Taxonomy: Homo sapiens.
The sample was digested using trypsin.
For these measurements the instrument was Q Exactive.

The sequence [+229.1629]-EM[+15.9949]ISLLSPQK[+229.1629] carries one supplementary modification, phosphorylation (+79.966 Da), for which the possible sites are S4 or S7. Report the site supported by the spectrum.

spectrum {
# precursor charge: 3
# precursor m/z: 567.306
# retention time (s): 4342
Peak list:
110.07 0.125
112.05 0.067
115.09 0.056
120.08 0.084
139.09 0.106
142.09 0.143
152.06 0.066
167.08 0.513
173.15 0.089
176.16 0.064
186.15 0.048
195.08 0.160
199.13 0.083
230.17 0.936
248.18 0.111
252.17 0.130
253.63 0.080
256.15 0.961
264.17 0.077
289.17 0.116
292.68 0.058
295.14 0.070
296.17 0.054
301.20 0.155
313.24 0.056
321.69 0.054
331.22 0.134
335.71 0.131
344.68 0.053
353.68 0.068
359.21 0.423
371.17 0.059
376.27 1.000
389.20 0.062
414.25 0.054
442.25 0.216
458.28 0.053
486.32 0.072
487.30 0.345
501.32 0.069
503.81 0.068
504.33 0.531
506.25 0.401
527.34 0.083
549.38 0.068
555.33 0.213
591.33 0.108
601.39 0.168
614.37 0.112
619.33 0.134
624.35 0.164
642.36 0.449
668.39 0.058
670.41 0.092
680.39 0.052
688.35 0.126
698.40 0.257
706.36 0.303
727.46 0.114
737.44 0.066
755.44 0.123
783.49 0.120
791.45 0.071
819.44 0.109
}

[+229.1629]-EM[+15.9949]ISLLS[+79.9663]PQK[+229.1629], with S7 as the site. There is a fit between b4 at 706.36 and b5 at 819.44 and S7, and none between b4 at 706.36 and b5 at 819.44 and S4.

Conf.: 99%
Labelled peaks:
376.27	y1 +K[+229.1629]
504.33	y2 +Q
601.39	y3 +P
301.20	y3^2
359.21	b1 +[+229.1629]-E
506.25	b2 +M[+15.9949]
619.33	b3 +I
706.36	b4 +S
819.44	b5 +L
486.32	y2-18
487.30	y2-17
292.68	y3-17^2
670.41	y4-98
335.71	y4-98^2
783.49	y5-98
442.25	b2-64
555.33	b3-64
642.36	b4-64
688.35	b4-18
755.44	b5-64
331.22	a1
591.33	a3
791.45	a5
230.17	whole tag